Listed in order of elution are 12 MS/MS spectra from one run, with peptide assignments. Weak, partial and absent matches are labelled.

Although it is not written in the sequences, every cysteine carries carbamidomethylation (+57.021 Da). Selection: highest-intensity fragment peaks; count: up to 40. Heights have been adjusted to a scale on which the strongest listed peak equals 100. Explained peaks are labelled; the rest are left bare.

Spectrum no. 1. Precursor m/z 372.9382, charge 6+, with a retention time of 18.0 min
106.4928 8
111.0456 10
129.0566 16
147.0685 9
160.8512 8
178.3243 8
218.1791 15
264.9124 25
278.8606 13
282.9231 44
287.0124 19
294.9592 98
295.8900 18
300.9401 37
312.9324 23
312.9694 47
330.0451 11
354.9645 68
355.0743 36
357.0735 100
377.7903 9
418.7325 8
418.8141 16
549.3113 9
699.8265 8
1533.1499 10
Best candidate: unknown

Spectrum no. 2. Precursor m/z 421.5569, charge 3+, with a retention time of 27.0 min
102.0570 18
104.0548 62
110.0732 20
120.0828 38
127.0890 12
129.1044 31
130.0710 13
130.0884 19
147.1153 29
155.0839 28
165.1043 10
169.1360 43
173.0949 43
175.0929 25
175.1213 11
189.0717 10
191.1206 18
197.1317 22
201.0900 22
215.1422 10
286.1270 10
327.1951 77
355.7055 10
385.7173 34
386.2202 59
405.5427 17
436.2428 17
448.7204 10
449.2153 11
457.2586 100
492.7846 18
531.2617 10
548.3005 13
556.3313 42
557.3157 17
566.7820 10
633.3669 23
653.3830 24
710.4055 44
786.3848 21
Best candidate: unknown

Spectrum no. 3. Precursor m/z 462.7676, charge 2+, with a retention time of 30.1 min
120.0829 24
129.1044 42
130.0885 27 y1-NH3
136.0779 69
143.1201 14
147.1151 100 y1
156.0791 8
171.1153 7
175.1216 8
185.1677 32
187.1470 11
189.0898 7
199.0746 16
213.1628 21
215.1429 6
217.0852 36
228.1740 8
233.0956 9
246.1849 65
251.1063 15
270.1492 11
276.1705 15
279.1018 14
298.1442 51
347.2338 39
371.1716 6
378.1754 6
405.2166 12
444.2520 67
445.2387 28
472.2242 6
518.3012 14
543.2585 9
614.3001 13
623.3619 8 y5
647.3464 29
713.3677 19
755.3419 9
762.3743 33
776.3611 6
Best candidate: LSTPEIHK [very weak, 30%]

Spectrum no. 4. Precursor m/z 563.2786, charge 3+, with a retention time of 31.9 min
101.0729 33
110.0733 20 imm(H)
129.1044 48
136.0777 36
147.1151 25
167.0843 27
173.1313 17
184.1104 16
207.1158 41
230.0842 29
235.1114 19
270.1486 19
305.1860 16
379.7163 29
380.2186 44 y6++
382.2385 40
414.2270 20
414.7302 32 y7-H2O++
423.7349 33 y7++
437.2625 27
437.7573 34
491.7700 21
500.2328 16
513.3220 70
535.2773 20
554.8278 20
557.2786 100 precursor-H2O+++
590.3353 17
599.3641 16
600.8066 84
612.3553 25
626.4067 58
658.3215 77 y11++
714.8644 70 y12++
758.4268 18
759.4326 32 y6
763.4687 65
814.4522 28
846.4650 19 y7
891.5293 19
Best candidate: CVLSNHMSKRDANR [very weak, 25%]
Likely also present: AYQHLGRPLA [z=2] - b2 235.11, b4 500.23, y5 513.32, y6 626.41, y7 763.47, y8 891.53

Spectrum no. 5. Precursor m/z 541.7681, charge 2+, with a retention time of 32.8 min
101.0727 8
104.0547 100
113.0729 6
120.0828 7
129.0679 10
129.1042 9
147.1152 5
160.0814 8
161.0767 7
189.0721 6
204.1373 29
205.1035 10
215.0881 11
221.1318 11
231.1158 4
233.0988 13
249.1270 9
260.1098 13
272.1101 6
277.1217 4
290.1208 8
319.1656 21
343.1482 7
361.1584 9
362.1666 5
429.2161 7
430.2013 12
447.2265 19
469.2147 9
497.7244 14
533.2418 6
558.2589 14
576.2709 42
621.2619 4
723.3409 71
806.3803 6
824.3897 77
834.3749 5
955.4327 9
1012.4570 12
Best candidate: no peptide assigned

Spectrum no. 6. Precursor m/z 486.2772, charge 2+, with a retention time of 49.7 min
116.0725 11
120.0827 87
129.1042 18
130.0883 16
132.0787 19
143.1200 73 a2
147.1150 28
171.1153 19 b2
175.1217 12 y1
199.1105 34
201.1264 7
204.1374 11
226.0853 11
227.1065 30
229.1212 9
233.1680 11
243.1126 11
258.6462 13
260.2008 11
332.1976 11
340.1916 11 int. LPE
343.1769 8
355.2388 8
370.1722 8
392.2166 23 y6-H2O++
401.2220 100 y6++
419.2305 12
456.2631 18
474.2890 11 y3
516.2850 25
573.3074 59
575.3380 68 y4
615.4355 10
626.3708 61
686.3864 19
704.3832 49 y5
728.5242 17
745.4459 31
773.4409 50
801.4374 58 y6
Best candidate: GLPETWLR [strong, 90%]
Modifications: none
Calculated monoisotopic mass: 970.5236 Da
Mass error: +16.7 ppm
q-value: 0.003
Protein match: Carbonic anhydrase (BTBSAS_10144, A0A1D2KNE6)
Order not fixed by the main ion series: G1-L2, W6-L7
Likely also present: RGEILGFLGPSGAGK [z=3] - y1 147.12, y2 204.14, y4 332.20, b3 343.18, y5 419.23, b4 456.26, y6 516.29, y7 573.31, b6 626.37, b7 773.44

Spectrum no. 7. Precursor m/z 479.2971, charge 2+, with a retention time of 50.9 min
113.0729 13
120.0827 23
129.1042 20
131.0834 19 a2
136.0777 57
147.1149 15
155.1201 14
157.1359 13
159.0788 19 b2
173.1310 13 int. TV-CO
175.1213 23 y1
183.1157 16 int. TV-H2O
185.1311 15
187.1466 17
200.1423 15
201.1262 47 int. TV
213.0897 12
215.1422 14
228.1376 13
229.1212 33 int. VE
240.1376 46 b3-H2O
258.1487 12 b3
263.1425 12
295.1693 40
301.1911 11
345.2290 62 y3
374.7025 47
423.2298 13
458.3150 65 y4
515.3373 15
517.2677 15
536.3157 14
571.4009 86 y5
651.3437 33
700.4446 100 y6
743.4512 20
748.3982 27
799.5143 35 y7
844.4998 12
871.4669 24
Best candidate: GTVELLGLR [strong, 95%]
Modifications: none
Calculated monoisotopic mass: 956.5655 Da
Mass error: +14.8 ppm
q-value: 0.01
Protein match: Mechanosensitive ion channel family protein (mscT, A0A291BZ52)
Order not fixed by the main ion series: G1-T2, G7-L8

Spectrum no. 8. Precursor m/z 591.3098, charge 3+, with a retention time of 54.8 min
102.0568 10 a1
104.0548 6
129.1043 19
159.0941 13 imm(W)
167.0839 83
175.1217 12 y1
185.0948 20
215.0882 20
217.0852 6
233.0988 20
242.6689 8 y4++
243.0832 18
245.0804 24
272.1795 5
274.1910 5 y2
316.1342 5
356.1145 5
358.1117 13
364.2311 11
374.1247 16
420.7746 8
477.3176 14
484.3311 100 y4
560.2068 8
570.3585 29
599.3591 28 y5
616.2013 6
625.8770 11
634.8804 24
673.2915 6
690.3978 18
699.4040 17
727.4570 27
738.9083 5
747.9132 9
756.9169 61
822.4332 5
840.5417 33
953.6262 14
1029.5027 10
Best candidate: ETDDIWEKRDPLVR [weak, 45%]

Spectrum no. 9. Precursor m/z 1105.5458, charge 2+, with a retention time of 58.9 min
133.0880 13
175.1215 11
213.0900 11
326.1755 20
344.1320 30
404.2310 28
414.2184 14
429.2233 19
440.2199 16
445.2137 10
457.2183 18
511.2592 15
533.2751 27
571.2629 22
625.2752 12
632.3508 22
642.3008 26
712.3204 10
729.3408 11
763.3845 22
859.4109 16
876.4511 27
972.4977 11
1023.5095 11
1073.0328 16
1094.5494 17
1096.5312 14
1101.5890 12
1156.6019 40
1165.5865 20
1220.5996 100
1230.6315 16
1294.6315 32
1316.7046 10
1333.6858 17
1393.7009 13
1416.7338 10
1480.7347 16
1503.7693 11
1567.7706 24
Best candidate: none found

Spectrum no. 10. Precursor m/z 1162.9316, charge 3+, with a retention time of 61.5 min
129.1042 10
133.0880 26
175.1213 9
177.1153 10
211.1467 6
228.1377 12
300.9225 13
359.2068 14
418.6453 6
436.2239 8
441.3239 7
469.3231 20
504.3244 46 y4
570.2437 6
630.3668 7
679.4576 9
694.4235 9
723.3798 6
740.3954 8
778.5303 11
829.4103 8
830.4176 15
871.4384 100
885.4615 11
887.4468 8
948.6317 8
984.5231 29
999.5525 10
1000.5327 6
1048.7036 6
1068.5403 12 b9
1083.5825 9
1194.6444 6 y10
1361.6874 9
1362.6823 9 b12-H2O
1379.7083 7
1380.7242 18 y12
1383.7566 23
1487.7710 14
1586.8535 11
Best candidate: LKVFSDYNTPNTALDQGELDANSFQTLPFLK [weak, 60%]

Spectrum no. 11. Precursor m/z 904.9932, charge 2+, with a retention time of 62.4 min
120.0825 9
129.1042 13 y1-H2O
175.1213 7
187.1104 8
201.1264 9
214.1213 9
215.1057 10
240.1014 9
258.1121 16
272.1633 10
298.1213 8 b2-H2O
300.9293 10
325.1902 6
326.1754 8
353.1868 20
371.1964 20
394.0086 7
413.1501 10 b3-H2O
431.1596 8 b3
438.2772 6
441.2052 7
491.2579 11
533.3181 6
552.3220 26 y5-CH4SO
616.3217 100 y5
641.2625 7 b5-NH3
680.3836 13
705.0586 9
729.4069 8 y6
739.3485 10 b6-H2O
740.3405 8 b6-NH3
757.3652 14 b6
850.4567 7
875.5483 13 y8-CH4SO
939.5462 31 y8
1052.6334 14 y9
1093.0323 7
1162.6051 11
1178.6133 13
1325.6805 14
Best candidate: EWDLNVLPIIPPQM(ox)K [strong, 90%]
Modifications: oxidation on M14
Calculated monoisotopic mass: 1807.9542 Da
Mass error: +9.7 ppm
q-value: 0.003
Protein match: DNA topoisomerase 3 (topB, A0A2X0QJF9)
Order not fixed by the main ion series: E1-D3, L4-V6, P8-I9, P11-K15

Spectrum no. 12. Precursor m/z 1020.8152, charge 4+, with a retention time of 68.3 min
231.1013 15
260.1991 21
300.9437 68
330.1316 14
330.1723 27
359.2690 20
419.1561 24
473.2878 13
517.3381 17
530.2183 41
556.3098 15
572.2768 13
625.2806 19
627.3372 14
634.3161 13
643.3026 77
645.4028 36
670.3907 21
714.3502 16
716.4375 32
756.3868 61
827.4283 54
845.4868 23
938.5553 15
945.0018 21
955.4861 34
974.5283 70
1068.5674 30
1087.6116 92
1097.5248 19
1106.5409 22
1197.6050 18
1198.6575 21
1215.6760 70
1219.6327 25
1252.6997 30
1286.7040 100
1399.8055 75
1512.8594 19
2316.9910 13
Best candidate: unknown

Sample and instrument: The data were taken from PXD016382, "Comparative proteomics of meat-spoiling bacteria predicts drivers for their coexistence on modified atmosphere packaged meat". Conditions of this sample: material: bacterial cells; medium: meat simulation medium; time: exponential growth phase. The digesting enzyme was trypsin. Fragmentation was carried out by HCD, with Q Exactive HF-X as the instrument.